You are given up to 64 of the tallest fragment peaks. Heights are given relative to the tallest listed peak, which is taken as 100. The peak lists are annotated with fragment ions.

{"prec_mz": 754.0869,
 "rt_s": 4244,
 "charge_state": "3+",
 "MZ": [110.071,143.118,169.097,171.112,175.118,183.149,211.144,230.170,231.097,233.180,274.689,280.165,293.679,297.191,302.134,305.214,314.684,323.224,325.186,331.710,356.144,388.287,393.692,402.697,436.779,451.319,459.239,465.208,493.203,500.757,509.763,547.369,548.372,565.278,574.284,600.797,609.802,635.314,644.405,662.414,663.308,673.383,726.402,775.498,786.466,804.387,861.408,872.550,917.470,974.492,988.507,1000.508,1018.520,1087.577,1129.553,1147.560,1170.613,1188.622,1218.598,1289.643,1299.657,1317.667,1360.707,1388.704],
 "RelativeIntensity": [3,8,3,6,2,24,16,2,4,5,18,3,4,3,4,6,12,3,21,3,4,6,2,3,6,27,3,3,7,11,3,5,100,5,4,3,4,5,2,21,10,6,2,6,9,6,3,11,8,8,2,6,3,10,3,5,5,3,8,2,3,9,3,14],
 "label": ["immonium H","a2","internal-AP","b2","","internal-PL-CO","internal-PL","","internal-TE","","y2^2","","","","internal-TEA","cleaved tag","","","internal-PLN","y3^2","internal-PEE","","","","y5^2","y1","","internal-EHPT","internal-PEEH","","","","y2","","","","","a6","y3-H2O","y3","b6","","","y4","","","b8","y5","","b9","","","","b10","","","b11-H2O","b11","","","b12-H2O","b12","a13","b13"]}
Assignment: VAPEEHPTLLTEAPLNPK(tmtpro) [0.99]
Formula: C96[13C]7H167N23[15N]2O31
Monoisotopic mass: 2259.2435 Da
Bonds covered: 12 of 17
Neutral mass: 2259.239 Da
Residues whose order the peaks leave open: V1-A2, P3-H6, P7-T8

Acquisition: The sample was sourced from Homo sapiens. Proteolysis: trypsin. Peptides were fragmented with HCD and the spectra were recorded on Orbitrap Exploris 480.